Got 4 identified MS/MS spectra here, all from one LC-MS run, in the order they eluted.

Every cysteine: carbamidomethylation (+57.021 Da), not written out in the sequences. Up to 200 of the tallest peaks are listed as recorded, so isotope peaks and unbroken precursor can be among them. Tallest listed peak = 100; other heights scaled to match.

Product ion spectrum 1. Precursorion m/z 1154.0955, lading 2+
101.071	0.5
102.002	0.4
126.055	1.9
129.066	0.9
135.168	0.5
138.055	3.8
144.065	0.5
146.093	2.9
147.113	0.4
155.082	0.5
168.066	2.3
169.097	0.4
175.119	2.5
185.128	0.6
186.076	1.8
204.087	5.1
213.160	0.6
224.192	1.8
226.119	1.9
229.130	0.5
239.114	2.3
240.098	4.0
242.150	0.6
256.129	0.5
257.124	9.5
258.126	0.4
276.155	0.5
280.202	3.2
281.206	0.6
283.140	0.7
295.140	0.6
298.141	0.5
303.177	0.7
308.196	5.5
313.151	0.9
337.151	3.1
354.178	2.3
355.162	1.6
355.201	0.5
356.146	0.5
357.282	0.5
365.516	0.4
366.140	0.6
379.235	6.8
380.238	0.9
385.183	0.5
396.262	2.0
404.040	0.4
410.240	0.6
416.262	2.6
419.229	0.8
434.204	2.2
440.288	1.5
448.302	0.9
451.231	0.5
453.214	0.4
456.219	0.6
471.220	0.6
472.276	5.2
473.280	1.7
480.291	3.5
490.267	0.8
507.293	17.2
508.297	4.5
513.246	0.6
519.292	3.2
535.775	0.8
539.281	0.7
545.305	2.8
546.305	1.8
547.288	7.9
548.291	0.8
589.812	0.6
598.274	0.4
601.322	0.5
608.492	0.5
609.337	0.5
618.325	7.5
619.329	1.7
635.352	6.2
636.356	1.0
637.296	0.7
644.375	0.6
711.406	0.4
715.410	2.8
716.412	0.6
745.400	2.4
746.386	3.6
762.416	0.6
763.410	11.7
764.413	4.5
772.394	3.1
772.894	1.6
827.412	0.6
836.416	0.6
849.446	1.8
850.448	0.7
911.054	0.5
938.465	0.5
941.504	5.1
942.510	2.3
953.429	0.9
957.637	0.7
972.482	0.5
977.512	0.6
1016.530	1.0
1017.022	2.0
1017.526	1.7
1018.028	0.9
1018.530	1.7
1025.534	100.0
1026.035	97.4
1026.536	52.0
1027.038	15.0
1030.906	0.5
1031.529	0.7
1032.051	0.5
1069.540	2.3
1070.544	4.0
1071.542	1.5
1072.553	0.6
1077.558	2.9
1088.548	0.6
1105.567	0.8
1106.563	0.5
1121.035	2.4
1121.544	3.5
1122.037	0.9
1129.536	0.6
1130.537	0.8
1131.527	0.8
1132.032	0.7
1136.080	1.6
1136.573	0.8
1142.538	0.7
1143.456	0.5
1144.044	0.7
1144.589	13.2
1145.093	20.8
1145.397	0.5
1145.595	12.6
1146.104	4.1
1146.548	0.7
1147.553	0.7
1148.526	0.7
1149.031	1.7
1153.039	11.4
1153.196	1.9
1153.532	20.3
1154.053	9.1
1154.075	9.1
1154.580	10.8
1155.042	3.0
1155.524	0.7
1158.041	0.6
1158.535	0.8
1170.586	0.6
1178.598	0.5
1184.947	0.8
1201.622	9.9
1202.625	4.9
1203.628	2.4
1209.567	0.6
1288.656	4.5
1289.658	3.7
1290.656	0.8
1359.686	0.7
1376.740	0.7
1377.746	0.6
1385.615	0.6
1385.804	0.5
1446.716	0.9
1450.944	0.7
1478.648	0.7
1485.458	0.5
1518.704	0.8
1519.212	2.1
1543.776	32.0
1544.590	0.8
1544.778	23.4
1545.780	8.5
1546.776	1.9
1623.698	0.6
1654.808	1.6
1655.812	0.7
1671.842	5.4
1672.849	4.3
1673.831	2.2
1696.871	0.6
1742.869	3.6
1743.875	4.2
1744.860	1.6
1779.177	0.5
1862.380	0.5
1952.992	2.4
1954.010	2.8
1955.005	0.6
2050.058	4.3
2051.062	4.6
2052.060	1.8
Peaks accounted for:
- 175.12: y1 +R
- 303.18: y2 +Q
- 416.26: y3 +L
- 545.31: y4 +E
- 644.38: y5 +V
- 715.41: y6 +A
- 941.50: y8 +PE
- 1201.62: y10 +PY
- 1288.66: y11 +S
- 1359.69: y12 +A
- 1446.72: y13 +S
- 1543.78: y14 +P
- 772.39: y14^2
- 1671.84: y15 +Q
- 836.42: y15^2
- 1742.87: y16 +A
- 1952.99: y18 +PL
- 2050.06: y19 +P
- 1025.53: y19^2
- 257.12: b2 +QQ
- 354.18: b3 +P
- 451.23: b4 +P
- 635.35: b6 +LA
- 763.41: b7 +Q
- 1018.53: b10 +PSA
- 1105.57: b11 +S
- 1654.81: y15-NH3
- 1016.53: y19-H2O^2
- 1017.02: y19-NH3^2
- 239.11: b2-H2O
- 240.10: b2-NH3
- 337.15: b3-NH3
- 434.20: b4-NH3
- 547.29: b5-NH3
- 618.33: b6-NH3
- 745.40: b7-H2O
- 746.39: b7-NH3
- 1743.88: b17-H2O
- 101.07: a1
- 229.13: a2
- 1144.59: p-H2O^2
- 185.13: internal-LA
- 226.12: internal-QP
- 242.15: internal-LQ
- 256.13: internal-PSA
- 295.14: internal-QPS-H2O
- 298.14: internal-PEA
- 308.20: internal-PPL
- 313.15: internal-QPS
- 379.24: internal-PPLA
- 410.24: internal-PLAQ
- 507.29: internal-PPLAQ
- 258.13: b2 13C
- 380.24: internal-PPLA 13C
- 508.30: internal-PPLAQ 13C
- 546.31: y4 13C
- 548.29: b5-NH3 13C
- 619.33: b6-NH3 13C
- 636.36: b6 13C
- 716.41: y6 13C
- 764.41: b7 13C
- 772.89: y14^2 13C
- 942.51: y8 13C
- 1017.53: y19-NH3^2 13C
- 1018.03: y19-NH3^2 13C2
- 1026.04: y19^2 13C
- 1026.54: y19^2 13C2
- 1027.04: y19^2 13C3
- 1106.56: b11 13C
- 1145.09: p-H2O^2 13C
- 1145.60: p-H2O^2 13C2
- 1146.10: p-H2O^2 13C3
- 1202.63: y10 13C
- 1203.63: y10 13C2
- 1289.66: y11 13C
- 1290.66: y11 13C2
- 1544.78: y14 13C
- 1545.78: y14 13C2
- 1546.78: y14 13C3
- 1655.81: y15-NH3 13C
- 1672.85: y15 13C
- 1954.01: y18 13C
- 1955.01: y18 13C2
- 2051.06: y19 13C
- 2052.06: y19 13C2
Rank 1: QQPPLAQPSASPYPEAVELQR via the M+1 peak [fairly confident]
Formula: C102H160N28O33; Theoretical neutral mass: 2305.1703 Da; Explained intensity: 76%; Cleavages seen: 17 of 20; Precursor neutral mass: 2306.176 Da (M+1 peak)

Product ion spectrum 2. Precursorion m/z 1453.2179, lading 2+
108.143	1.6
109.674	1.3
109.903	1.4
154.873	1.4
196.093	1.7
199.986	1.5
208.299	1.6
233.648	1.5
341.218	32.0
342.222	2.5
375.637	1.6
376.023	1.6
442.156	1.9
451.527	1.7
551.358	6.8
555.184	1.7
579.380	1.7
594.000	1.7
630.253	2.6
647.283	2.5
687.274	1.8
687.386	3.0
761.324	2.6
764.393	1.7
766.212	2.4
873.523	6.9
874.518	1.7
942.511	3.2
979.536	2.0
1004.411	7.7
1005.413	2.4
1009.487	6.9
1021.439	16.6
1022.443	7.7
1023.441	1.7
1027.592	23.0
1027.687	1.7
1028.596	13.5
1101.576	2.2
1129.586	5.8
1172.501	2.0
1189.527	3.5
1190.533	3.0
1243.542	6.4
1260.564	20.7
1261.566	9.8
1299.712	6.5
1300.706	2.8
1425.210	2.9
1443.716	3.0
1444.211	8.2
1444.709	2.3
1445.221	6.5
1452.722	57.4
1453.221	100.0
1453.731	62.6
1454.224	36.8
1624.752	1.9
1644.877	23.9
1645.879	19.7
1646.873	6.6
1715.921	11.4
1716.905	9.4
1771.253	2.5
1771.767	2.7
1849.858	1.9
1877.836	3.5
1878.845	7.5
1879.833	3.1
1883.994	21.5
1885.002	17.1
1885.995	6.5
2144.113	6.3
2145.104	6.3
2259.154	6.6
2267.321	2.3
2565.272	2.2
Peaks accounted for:
- 341.22: y3 +PPK
- 551.36: y5 +PL
- 873.52: y8 +PPQ
- 1027.59: y10 +PG
- 1299.71: y13 +GSQ
- 1644.88: y16 +PTF
- 1715.92: y17 +A
- 1883.99: y19 +PA
- 942.51: y19^2
- 2144.11: y21 +PY
- 1129.59: y23^2 +GG
- 647.28: b6
- 761.32: b8 +GG
- 1021.44: b10 +PY
- 1189.53: b12 +PA
- 1260.56: b13 +A
- 1877.84: b19
- 630.25: b6-NH3
- 687.27: b7-NH3
- 1004.41: b10-NH3
- 1172.50: b12-NH3
- 1243.54: b13-NH3
- 1849.86: a19
- 1443.72: p-H2O^2
- 1444.21: p-NH3^2
- 1452.72: p^2
- 342.22: y3 13C
- 1005.41: b10-NH3 13C
- 1022.44: b10 13C
- 1023.44: b10 13C2
- 1028.60: y10 13C
- 1190.53: b12 13C
- 1261.57: b13 13C
- 1300.71: y13 13C
- 1444.71: p-NH3^2 13C
- 1445.22: p-NH3^2 13C2
- 1453.22: p^2 13C
- 1453.73: p^2 13C2
- 1454.22: p^2 13C3
- 1645.88: y16 13C
- 1646.87: y16 13C2
- 1878.85: b19 13C
- 1879.83: b19 13C2
- 1885.00: y19 13C
- 1886.00: y19 13C2
- 2145.10: y21 13C
Rank 1: GPQSNYGGPYPAAPTFGSQPGPPQPLPPK via the M+1 peak [fairly confident]
Formula: C134H194N34O39; Theoretical neutral mass: 2903.4242 Da; Explained intensity: 89%; Cleavages seen: 10 of 28; Precursor neutral mass: 2904.421 Da (M+1 peak)

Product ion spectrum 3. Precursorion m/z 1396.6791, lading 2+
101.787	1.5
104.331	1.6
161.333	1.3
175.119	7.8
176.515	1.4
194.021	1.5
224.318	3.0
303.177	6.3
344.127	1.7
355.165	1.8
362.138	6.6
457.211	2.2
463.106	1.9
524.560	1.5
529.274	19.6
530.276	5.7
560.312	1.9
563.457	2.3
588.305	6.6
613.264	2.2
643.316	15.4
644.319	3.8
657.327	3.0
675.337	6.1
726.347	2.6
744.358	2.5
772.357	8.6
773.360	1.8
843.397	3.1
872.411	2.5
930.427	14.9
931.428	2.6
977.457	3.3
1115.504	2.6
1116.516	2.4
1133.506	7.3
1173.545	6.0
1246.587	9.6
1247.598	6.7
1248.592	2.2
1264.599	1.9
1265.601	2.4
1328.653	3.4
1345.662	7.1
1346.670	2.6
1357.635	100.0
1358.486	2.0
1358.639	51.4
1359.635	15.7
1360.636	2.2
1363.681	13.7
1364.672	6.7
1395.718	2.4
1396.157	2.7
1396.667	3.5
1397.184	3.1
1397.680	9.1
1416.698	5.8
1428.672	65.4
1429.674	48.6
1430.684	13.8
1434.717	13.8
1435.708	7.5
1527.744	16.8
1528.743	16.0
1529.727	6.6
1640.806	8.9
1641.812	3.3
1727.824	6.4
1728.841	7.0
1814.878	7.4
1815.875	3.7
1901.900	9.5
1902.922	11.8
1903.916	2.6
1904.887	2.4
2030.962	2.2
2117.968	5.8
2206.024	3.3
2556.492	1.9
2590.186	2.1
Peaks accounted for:
- 175.12: y1 +R
- 303.18: y2 +Q
- 529.27: y4 +PE
- 643.32: y5 +N
- 772.36: y6 +E
- 843.40: y7 +A
- 930.43: y8 +S
- 1173.55: y11 +GSV
- 1357.64: y13 +PS
- 1428.67: y14 +A
- 1527.74: y15 +V
- 1640.81: y16 +L
- 1814.88: y18 +SS
- 1901.90: y19 +S
- 362.14: b3 +EMT
- 588.31: b5 +LL
- 675.34: b6 +S
- 977.46: b9 +SQS
- 1264.60: b12 +SSL
- 1363.68: b13 +V
- 1434.72: b14 +A
- 344.13: b3-H2O
- 457.21: b4-H2O
- 657.33: b6-H2O
- 744.36: b7-H2O
- 872.41: b8-H2O
- 1133.51: b11-H2O
- 1246.59: b12-H2O
- 1345.66: b13-H2O
- 1416.70: b14-H2O
- 560.31: a5
- 530.28: y4 13C
- 644.32: y5 13C
- 773.36: y6 13C
- 931.43: y8 13C
- 1247.60: b12-H2O 13C
- 1248.59: b12-H2O 13C2
- 1265.60: b12 13C
- 1346.67: b13-H2O 13C
- 1358.64: y13 13C
- 1359.64: y13 13C2
- 1360.64: y13 13C3
- 1429.67: y14 13C
- 1430.68: y14 13C2
- 1435.71: b14 13C
- 1528.74: y15 13C
- 1641.81: y16 13C
- 1815.88: y18 13C
Rank 1: EMTLLSSQSSSLVAPSGSVSAENPEQR via the M+1 peak [fairly confident]
Formula: C114H191N33O46S; Theoretical neutral mass: 2790.3342 Da; Explained intensity: 84%; Cleavages seen: 17 of 26; Precursor neutral mass: 2791.344 Da (M+1 peak)

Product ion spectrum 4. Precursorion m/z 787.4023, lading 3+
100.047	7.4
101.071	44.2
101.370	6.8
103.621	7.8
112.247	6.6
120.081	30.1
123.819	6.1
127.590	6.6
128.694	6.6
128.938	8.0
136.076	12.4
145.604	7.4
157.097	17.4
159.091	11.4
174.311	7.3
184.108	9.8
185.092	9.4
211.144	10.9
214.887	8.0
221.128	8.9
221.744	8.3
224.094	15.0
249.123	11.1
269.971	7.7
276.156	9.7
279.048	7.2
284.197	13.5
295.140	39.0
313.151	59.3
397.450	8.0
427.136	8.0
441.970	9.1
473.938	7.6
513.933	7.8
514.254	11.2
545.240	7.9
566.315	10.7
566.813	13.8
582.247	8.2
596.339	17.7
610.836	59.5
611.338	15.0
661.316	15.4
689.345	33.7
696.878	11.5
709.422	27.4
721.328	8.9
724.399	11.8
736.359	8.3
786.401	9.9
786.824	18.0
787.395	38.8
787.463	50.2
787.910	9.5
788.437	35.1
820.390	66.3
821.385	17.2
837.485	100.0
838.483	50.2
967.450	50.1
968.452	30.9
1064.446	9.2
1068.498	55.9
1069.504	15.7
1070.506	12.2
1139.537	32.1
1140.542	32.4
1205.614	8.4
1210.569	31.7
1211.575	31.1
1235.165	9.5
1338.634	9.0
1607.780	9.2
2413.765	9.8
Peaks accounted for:
- 276.16: y2 +EK
- 689.35: y6
- 820.39: y7 +M
- 967.45: y8 +F
- 1068.50: y9 +T
- 1139.54: y10 +A
- 1210.57: y11 +A
- 1338.63: y12 +Q
- 211.14: b2 +LP
- 596.34: b6
- 709.42: b7 +I
- 837.49: b8 +Q
- 661.32: y12-NH3^2
- 157.10: internal-PS-CO
- 185.09: internal-PS
- 221.13: internal-TF-CO
- 249.12: internal-TF
- 295.14: internal-QPS-H2O
- 313.15: internal-QPS
- 101.07: Q immonium
- 120.08: F immonium
- 838.48: b8 13C
- 968.45: y8 13C
- 1069.50: y9 13C
- 1070.51: y9 13C2
- 1140.54: y10 13C
- 1211.58: y11 13C
Rank 1: LPIGNTIQPSQAATFMNDAIEK via the M+1 peak [fairly confident]
Formula: C103H167N27O34S; Theoretical neutral mass: 2358.1889 Da; Explained intensity: 59%; Cleavages seen: 12 of 21; Precursor neutral mass: 2359.185 Da (M+1 peak)

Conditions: Organism of origin: Homo sapiens. The peptides result from digestion with trypsin. Method used for fragmentation: HCD.